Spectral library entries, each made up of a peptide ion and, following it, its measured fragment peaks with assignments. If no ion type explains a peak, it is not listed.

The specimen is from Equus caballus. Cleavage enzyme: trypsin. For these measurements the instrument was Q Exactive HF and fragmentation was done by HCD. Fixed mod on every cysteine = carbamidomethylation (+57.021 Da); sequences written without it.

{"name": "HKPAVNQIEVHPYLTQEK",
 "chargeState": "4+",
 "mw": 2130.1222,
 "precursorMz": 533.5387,
 "mass": [129.102, 110.072, 878.463, 136.076, 147.113, 201.123, 439.735, 781.411, 130.086, 618.347, 505.259, 266.162, 102.055, 141.102, 613.315, 734.383, 101.071, 622.319, 678.862, 258.144, 508.266, 169.097, 229.119],
 "relInt": [100, 93, 65, 58, 36, 32, 29, 23, 22, 21, 20, 19, 18, 16, 15, 14, 14, 14, 13, 13, 13, 12, 12],
 "label": ["y1-H2O+", "imm H", "y7+", "imm Y", "y1+", "EV-CO internal", "y7++", "y6+", "y1-NH3+", "y5+", "y4+", "b2+", "imm E", "PA-CO internal", "y10-H2O++", "y12-NH3++", "imm Q", "y10++", "y11++", "y2-H2O+", "y8++", "PA internal", "EV internal"]}
Assignment confidence: 0.99

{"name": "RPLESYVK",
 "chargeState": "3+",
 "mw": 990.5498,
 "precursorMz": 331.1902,
 "mass": [254.161, 367.245, 136.076, 147.113, 129.102, 496.279, 246.181, 223.108, 102.055, 251.103, 130.086, 339.250, 175.119, 349.235, 607.308, 237.135, 112.087, 409.245, 625.318, 228.170],
 "relInt": [100, 62, 56, 39, 37, 34, 32, 28, 26, 24, 20, 17, 15, 15, 12, 9, 9, 9, 7, 6],
 "label": ["b2+", "b3+", "imm Y", "y1+", "y1-H2O+", "prec++", "y2+", "SY-CO internal", "imm E", "SY internal", "y1-NH3+", "a3+", "b3-H2O++", "b3-H2O+", "y5-H2O+", "b2-NH3+", "imm R-NH3", "y3+", "y5+", "y2-H2O+"]}
Assignment confidence: 0.99

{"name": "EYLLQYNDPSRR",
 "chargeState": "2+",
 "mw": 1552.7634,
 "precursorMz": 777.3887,
 "mass": [515.305, 175.119, 293.113, 406.198, 768.882, 498.280, 265.118, 768.384, 388.186, 136.076, 497.295, 1018.472, 890.412, 712.866, 242.149, 521.196, 519.285, 631.334, 907.441, 101.071],
 "relInt": [100, 56, 41, 31, 28, 23, 22, 21, 16, 16, 13, 11, 11, 11, 11, 8, 8, 7, 7, 7],
 "label": ["y4+", "y1+", "b2+", "b3+", "prec-NH3++", "y4-NH3+", "a2+", "prec-H2O++", "b3-H2O+", "imm Y", "y4-H2O+", "y8-NH3+", "y7-NH3+", "y11++", "LQ internal", "QYND internal", "b4+", "y10++", "y7+", "imm Q"]}
Assignment confidence: 0.99

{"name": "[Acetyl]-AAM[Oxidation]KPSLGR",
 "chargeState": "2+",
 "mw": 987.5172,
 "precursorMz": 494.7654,
 "mass": [529.309, 462.766, 185.092, 175.119, 657.405, 329.207, 396.225, 811.477, 332.127, 432.256],
 "relInt": [100, 38, 26, 21, 20, 6, 6, 4, 4, 4],
 "label": ["y5+", "prec-CH4SO++", "b2+", "y1+", "y6+", "y6++", "b4-CH4SO+", "y8-CH4SO+", "b3+", "y4+"]}
Assignment confidence: 0.99

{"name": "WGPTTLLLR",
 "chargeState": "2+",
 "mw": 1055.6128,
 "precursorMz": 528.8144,
 "mass": [870.540, 159.092, 813.519, 716.466, 615.419, 175.119, 514.371, 401.286, 407.265, 171.113, 288.202, 199.108, 244.107, 853.519],
 "relInt": [100, 89, 63, 49, 49, 35, 30, 22, 21, 18, 14, 10, 8, 6],
 "label": ["y8+", "imm W", "y7+", "y6+", "y5+", "y1+", "y4+", "y3+", "y7++", "PT-CO internal", "y2+", "PT internal", "b2+", "y8-NH3+"]}
Assignment confidence: 0.99